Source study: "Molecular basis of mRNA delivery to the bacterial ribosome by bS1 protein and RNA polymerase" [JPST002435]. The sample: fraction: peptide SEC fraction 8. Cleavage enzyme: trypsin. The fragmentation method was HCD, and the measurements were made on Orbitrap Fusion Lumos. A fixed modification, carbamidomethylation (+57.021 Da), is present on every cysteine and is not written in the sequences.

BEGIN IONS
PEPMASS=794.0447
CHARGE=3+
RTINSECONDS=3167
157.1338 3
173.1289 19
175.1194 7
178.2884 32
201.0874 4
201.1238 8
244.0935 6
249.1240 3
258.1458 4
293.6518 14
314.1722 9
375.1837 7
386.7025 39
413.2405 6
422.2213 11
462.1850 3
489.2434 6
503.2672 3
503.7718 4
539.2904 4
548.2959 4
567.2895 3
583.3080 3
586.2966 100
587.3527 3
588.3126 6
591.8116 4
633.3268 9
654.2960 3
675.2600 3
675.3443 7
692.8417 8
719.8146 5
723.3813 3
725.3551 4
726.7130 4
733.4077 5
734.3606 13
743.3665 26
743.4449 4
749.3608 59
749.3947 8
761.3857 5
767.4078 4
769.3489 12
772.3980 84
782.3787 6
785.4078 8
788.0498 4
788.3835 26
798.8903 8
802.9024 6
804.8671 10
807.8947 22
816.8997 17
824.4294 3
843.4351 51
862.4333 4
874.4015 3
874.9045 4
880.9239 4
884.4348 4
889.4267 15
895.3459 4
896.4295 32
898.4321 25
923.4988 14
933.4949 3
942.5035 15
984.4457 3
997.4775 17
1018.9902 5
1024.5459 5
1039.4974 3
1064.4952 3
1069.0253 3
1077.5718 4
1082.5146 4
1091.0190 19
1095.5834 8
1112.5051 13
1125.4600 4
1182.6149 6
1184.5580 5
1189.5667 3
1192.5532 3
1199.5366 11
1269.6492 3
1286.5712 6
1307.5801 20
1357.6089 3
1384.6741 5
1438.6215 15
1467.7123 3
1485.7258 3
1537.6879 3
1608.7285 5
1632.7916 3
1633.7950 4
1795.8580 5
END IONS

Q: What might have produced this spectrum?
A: AEIVGYGATSDGADMVAPSGEGAVR (99%)

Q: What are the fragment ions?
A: 175.1194 is y1+; 201.0874 is b2+; 244.0935 is int(DGA); 314.1722 is b3+; 386.7025 is y8++; 413.2405 is b4+; 422.2213 is y9++; 588.3126 is y6+; 633.3268 is b6+; 675.3443 is y7+; 761.3857 is b8+; 772.3980 is y8+; 843.4351 is y9+; 862.4333 is b9+; 874.4015 is y19++; 874.9045 is y19++ isotope; 942.5035 is y10+; 984.4457 is y21++; 1064.4952 is b11+; 1192.5532 is b13+; 1307.5801 is b14+; 1438.6215 is b15+; 1537.6879 is b16+; 1608.7285 is b17+

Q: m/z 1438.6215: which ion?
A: m/z 1438.6215 is labelled b15+, which refers to the first 15 residues (AEIVGYGATSDGADM), charge 1+.

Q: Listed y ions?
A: y1, y6, y7, y8, y9, y10, y19 and y21.

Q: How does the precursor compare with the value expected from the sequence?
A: Compared with the calculated m/z (794.0410), the error amounts to +4.6 ppm.

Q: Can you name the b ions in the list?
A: b2, b3, b4, b6, b8, b9, b11, b13, b14, b15, b16 and b17.